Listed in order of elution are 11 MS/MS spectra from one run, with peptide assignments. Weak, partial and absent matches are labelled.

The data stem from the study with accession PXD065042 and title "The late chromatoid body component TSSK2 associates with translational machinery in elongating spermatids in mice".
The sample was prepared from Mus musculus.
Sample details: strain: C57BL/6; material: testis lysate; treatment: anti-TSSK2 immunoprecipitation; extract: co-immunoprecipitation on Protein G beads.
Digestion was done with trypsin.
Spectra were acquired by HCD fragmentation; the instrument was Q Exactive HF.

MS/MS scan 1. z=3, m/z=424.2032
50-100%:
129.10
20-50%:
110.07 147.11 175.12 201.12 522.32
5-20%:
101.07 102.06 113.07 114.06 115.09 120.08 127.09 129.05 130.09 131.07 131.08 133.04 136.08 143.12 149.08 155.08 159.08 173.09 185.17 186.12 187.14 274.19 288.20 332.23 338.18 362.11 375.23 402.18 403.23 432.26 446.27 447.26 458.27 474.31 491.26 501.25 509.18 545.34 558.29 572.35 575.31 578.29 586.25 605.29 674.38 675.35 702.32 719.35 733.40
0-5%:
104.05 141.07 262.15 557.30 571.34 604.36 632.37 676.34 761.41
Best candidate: C(cam)SNFSVQDGKK as its M+1 isotope (0.99)
Mods: carbamidomethylation on C1; Share of listed intensity explained: 34%; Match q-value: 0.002; Protein match: Meiosis-specific coiled-coil domain-containing protein MEIOC (Meioc, A2AG06); Residues: 347-357; Measured neutral mass: 1269.588 Da (M+1 peak)
Fragment ions:
  129.10 y1-H2O
  147.11 y1
  120.08 imm(F)
  130.09 y1-NH3
  558.29 y5-NH3
  447.26 y4
  362.11 b3
  133.04 a1
  674.38 y6
  101.07 imm(Q)
  575.31 y5
  509.18 b4
  332.23 y3
  557.30 y5-H2O
  761.41 y7

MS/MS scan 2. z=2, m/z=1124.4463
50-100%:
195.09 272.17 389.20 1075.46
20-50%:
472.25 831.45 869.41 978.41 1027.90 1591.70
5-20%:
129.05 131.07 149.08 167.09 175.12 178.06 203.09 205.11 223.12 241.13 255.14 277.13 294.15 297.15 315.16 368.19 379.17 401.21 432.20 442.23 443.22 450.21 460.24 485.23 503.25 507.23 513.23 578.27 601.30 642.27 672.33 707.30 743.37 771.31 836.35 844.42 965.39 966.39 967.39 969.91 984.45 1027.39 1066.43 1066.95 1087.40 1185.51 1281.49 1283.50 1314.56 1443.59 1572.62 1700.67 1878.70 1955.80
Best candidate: GHPSAGAEEEGGSDGS(ph)AAEAEPR (0.98)
Mods: phosphorylation on S16; Share of listed intensity explained: 61%; Protein match: Eukaryotic translation initiation factor 3 subunit B (Eif3b, Q8JZQ9); Residues: 108-130; Measured neutral mass: 2246.878 Da
Fragment ions:
  272.17 y2
  195.09 b2
  1075.46 p-H3PO4^2+
  978.41 y21-H3PO4^2+
  472.25 y4
  869.41 y9-H3PO4
  1027.90 y21^2+ 13C
  743.37 y7
  167.09 a2
  1185.51 y13-H3PO4
  1281.49 b14
  379.17 b4
  1027.39 y21^2+
  707.30 b8
  401.21 y3
  1283.50 y13
  432.20 b5-H2O
  601.30 y5
  578.27 b7
  450.21 b5
  965.39 b10
  672.33 y6
  967.39 y9
  1087.40 y22-NH3^2+
  836.35 b9
  175.12 y1
  1955.80 y21-H3PO4
  1314.56 y14-H3PO4
  513.23 internal PSAGAE
  1443.59 y15-H3PO4
  1572.62 y16-H3PO4
  255.14 y2-NH3
  507.23 b6

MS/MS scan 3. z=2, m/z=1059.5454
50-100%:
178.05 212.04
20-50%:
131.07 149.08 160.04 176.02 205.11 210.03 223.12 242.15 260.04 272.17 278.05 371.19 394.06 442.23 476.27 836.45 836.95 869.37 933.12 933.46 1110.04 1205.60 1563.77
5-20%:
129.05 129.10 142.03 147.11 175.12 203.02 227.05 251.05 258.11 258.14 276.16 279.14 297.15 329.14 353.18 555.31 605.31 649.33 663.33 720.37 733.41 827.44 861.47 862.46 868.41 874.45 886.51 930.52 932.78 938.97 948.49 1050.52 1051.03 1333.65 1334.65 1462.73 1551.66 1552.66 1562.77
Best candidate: IQEALTQQSQEQKESLEK as its M+1 isotope (0.95)
Mods: none; Share of listed intensity explained: 30%; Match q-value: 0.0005; Protein match: Coiled-coil domain-containing protein 91 (Ccdc91, Q9D8L5); Residues: 274-291; Measured neutral mass: 2117.076 Da (M+1 peak)
Fragment ions:
  442.23 b4
  242.15 b2
  371.19 b3
  476.27 y4
  1563.77 y13 13C
  1205.60 y10
  1051.03 p-NH3^2+ 13C
  1562.77 y13
  129.10 y1-H2O
  329.14 internal QEA
  276.16 y2
  147.11 y1
  605.31 y5
  1050.52 p-NH3^2+
  861.47 y7
  733.41 y6
  353.18 b3-H2O
  555.31 b5
  258.14 y2-H2O
  1334.65 y11 13C
  1333.65 y11

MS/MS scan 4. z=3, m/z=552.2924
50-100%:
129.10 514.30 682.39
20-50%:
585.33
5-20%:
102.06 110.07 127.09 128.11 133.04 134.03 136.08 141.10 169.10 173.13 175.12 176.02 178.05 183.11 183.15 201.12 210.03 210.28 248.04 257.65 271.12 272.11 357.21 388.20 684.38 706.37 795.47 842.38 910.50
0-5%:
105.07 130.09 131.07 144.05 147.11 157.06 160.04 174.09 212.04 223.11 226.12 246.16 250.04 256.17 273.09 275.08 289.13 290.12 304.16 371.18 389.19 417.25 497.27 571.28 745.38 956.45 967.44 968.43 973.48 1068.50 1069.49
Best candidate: C(cam)KVNN(deam)KDLPAPIER (0.45); else C(cam)KVN(deam)NKDLPAPIER (0.45)
Positional isomers that this scan does not fully resolve.
Measured neutral mass: 1653.855 Da
Fragment ions under the best match:
  682.39 y6
  514.30 y4
  585.33 y5
  169.10 internal PA
  175.12 y1
  141.10 internal PA-CO
  910.50 y8
  795.47 y7
  272.11 b2-NH3
  257.65 y4^2+
  133.04 a1
  102.06 imm(E)
  357.21 internal KDL
  271.12 b2-H2O
  842.38 b7-H2O
  388.20 b3
  304.16 y2
  956.45 b8-NH3
  497.27 y4-NH3
  973.48 b8
  289.13 b2
  417.25 y3
  571.28 b10^2+
  371.18 b3-NH3

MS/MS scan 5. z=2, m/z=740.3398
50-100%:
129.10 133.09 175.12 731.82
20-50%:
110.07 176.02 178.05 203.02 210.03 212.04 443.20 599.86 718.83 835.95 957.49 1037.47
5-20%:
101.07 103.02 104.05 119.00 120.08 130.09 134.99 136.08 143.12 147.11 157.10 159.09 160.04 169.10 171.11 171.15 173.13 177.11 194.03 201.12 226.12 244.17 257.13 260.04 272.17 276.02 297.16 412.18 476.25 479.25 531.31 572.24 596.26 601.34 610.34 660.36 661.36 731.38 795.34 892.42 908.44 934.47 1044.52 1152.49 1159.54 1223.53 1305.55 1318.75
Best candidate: (carb)-GRADELC(cam)TMVER (0.80)
Measured neutral mass: 1478.665 Da
Fragment ions:
  731.82 p-NH3^2+
  175.12 y1
  443.20 b4
  1037.47 y8
  795.34 y6
  1223.53 y10
  908.44 y7
  1305.55 b11
  104.05 imm(M)
  257.13 b2
  1152.49 y9
  572.24 b5

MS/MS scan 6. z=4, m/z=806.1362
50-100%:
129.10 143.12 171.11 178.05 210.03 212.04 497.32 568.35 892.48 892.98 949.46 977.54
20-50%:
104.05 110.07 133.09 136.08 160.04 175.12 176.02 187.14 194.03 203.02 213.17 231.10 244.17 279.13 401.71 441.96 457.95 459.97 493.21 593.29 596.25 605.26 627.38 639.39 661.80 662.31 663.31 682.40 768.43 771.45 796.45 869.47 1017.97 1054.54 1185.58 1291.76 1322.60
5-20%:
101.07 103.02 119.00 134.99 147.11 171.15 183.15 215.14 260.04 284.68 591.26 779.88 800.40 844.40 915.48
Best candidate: MC(cam)SLHDQLSHLPLEGSTGAMGGGSNGGAPPKR as its M+2 isotope (0.90)
Mods: carbamidomethylation on C2; Share of listed intensity explained: 29%; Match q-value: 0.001; Protein match: Testis-specific serine kinase substrate (Tsks, O54887); Residues: 547-578; Measured neutral mass: 3220.516 Da (M+2 peak)
Fragment ions:
  497.32 y4
  949.46 y21^2+
  568.35 y5
  110.07 imm(H)
  104.05 imm(M)
  605.26 b10^2+
  1054.54 y12
  593.29 y13^2+
  682.40 y7
  175.12 y1
  1017.97 b19^2+
  596.25 b10-H2O^2+
  1185.58 y13
  662.31 b11^2+ 13C
  661.80 b11^2+
  796.45 y8
  1322.60 b11
  101.07 imm(Q)
  844.40 y19^2+
  779.88 y18^2+

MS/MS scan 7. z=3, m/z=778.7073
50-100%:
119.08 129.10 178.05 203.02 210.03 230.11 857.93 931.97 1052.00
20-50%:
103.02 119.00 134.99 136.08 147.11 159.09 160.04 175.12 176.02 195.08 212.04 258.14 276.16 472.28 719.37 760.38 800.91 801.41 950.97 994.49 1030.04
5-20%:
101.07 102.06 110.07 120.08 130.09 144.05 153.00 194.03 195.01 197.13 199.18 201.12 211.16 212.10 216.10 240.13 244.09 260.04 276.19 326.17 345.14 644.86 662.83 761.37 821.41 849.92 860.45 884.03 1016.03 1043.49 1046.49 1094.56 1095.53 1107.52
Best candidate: TQDSWNYLQQFSSVSETRR as its M+2 isotope (0.90)
Mods: none; Share of listed intensity explained: 33%; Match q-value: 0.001; Protein match: Glutamine rich 2 (Qrich2, A0A140LIY9); Residues: 1583-1601; Measured neutral mass: 2333.100 Da (M+2 peak)
Fragment ions:
  1052.00 y17^2+
  230.11 b2
  857.93 y14^2+
  994.49 y16^2+
  950.97 y15^2+
  801.41 y13^2+ 13C
  800.91 y13^2+
  719.37 y12^2+
  136.08 imm(Y)
  159.09 imm(W)
  175.12 y1
  345.14 b3
  120.08 imm(F)
  101.07 imm(Q)
  662.83 y11^2+
  102.06 imm(E)
  212.10 b2-H2O
  1043.49 y17-NH3^2+

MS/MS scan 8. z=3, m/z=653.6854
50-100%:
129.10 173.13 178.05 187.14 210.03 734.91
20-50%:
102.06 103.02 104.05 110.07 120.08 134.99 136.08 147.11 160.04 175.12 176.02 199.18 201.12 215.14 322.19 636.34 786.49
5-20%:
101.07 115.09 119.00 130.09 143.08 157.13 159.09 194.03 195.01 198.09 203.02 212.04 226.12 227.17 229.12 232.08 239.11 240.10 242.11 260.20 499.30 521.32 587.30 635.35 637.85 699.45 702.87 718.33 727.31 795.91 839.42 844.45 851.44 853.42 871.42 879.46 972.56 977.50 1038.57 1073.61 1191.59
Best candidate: SLGTMPPHVFAIADKAFR as its M+1 isotope (0.85)
Mods: none; Share of listed intensity explained: 30%; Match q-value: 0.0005; Protein match: Unconventional myosin-VI (Myo6, Q64331); Residues: 119-136; Measured neutral mass: 1958.034 Da (M+1 peak)
Fragment ions:
  173.13 a2
  734.91 y13^2+
  201.12 b2
  110.07 imm(H)
  120.08 imm(F)
  322.19 y2
  636.34 y5
  175.12 y1
  104.05 imm(M)
  879.46 y16^2+
  1038.57 y9
  521.32 y4
  637.85 y11^2+

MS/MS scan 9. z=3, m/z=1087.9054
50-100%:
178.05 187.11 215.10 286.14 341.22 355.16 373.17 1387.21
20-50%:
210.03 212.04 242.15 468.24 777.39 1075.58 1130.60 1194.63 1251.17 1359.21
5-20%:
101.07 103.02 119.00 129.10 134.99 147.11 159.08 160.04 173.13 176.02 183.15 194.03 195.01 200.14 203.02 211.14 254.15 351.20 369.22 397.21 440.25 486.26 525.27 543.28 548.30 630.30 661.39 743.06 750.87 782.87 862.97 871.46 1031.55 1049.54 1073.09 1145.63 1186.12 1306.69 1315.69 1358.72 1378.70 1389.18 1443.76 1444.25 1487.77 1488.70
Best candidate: DVASLGSQLQDTQELLQEETRQKLNVSTK as its M+3 isotope (0.90)
Mods: none; Share of listed intensity explained: 58%; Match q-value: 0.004; Protein match: Myosin-11 (Myh11, O08638); Residues: 1309-1337; Measured neutral mass: 3260.694 Da (M+3 peak)
Fragment ions:
  215.10 b2
  355.16 b4-H2O
  187.11 a2
  286.14 b3
  373.17 b4
  1387.21 y24^2+
  468.24 b5-H2O
  1251.17 y21^2+
  1194.63 y20^2+
  1130.60 y19^2+
  242.15 internal QL
  1444.25 y25^2+ 13C
  1378.70 y24-NH3^2+
  129.10 y1-H2O
  1073.09 y18^2+
  1358.72 y23^2+
  543.28 b6
  1186.12 y20-NH3^2+
  548.30 y5
  661.39 y6
  486.26 b5
  1306.69 y22-NH3^2+
  101.07 imm(Q)
  871.46 b9
  525.27 b6-H2O
  147.11 y1
  159.08 internal AS
  630.30 b7
  1443.76 y25^2+

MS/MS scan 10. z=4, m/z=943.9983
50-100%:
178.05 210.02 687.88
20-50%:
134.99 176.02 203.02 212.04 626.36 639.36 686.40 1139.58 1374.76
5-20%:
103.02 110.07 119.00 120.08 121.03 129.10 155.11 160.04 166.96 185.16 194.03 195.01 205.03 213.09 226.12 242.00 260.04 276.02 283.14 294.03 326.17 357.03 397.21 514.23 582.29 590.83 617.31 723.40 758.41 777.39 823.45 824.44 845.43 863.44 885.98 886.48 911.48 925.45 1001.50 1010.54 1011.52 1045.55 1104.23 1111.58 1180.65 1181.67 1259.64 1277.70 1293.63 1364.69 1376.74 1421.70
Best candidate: LDRIQPGMVEPGAGPQGLGQPDLAPPPFIHPGIFPR as its M+1 isotope (0.75); else LDRIQPGMVEPGAGPQ(deam)GLGQPDLAPPPFIHPGIFPR (0.10); else LDRIQPGMVEPGAGPQGLGQ(deam)PDLAPPPFIHPGIFPR (0.05)
Either deamidation, or the instrument picked a heavier isotope.
Protein match: Glutamine rich 2 (Qrich2, A0A140LIY9); Residues: 1423-1458; Measured neutral mass: 3771.964 Da (M+1 peak)
Fragment ions under the best match:
  687.88 y12^2+
  1139.58 b10
  1374.76 y12
  626.36 b5
  639.36 y11^2+
  686.40 y6
  886.48 y16^2+ 13C
  1277.70 y11
  1010.54 b9
  885.98 y16^2+
  397.21 internal PDLA
  326.17 internal VEP
  823.45 y7
  911.48 b8
  590.83 y10^2+
  120.08 imm(F)
  1364.69 b13
  1421.70 b14
  1180.65 y10
  226.12 internal PGA
  283.14 internal QPG
  514.23 internal PGMVE
  1001.50 b20^2+
  110.07 imm(H)
  723.40 b6

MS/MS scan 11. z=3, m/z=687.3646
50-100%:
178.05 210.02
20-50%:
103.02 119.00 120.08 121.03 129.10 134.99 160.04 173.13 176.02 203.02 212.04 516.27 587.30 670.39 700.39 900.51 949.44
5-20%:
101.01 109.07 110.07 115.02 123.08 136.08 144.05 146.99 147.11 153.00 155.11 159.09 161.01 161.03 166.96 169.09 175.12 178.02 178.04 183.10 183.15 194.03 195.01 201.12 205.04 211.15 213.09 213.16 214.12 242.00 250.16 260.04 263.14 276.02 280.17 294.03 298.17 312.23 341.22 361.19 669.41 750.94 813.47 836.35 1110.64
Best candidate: KMDEQGFLPISLIAGFHR as its M+1 isotope (0.90)
Mods: none; Share of listed intensity explained: 24%; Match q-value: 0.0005; Protein match: La ribonucleoprotein 1B (Larp1b, F6U5V1); Residues: 447-464; Measured neutral mass: 2059.072 Da (M+1 peak)
Fragment ions:
  587.30 y5
  900.51 y8
  949.44 b8
  120.08 imm(F)
  516.27 y4
  700.39 y6
  280.17 internal PIS-H2O
  175.12 y1
  836.35 b7
  1110.64 y10
  110.07 imm(H)
  298.17 internal PIS
  813.47 y7